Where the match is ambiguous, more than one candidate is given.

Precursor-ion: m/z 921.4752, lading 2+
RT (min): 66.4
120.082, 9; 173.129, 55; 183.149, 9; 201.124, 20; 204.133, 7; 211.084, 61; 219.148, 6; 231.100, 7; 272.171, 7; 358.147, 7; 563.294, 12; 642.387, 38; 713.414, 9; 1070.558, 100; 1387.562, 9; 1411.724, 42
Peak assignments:
y2 204.133
y6 642.387
y7 713.414
y10 1070.558
y13 1411.724
b2 201.124
a2 173.129
internal ET 231.100
Suggested sequence: SIETPLMPMEAPVLEGK
Confidence: probable, 90%
Modifications: none; Backbone bonds with an ion: 6 of 16; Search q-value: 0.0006; Species: Brucella abortus; Precursor neutral mass: 1840.936 Da

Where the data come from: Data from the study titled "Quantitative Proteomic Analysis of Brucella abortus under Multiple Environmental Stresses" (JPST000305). The biological material was derived from Brucella abortus. Experimental condition: strain: 104-M; material: cells. The protein sample was treated with trypsin for digestion. Note that the instrument was Q Exactive.